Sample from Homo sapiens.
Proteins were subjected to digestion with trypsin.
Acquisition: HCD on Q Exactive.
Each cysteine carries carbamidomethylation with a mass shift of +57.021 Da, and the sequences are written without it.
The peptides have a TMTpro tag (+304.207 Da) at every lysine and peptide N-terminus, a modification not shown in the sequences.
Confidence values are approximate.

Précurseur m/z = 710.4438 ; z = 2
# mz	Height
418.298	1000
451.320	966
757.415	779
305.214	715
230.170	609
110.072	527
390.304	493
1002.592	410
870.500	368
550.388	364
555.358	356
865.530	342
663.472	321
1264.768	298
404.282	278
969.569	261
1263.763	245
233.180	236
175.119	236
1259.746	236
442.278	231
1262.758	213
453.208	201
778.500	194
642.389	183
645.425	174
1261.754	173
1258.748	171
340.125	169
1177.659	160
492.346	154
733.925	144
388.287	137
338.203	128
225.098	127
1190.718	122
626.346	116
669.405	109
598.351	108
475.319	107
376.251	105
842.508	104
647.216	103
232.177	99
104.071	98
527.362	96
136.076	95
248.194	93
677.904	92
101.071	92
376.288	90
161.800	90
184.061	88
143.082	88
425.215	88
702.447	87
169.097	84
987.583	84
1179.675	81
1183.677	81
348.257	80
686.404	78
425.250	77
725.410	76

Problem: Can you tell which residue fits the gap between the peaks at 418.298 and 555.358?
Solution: With a residue mass of 137.059, histidine (H) matches the gap of 137.060.

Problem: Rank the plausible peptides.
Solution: IHSDIVK 0.99

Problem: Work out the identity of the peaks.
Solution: 418.298 b1, 451.320 y1, 757.415 b4, 305.214 cleaved tag, 110.072 Imm-H, 390.304 a1, 1002.592 y6, 870.500 b5, 550.388 y2, 555.358 b2, 865.530 y5, 663.472 y3, 969.569 b6, 453.208 int(HSDI), 778.500 y4, 642.389 b3, 340.125 int(HSD), 225.098 int(HS), 842.508 a5, 527.362 a2

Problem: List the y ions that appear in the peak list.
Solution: y1, y2, y3, y4, y5 and y6.

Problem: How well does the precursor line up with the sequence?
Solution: Since the calculated m/z is 710.4444, the error works out to -0.8 ppm.

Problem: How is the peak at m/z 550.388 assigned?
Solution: That's y2 at m/z 550.388, in other words the last 2 residues (VK), charge 1+.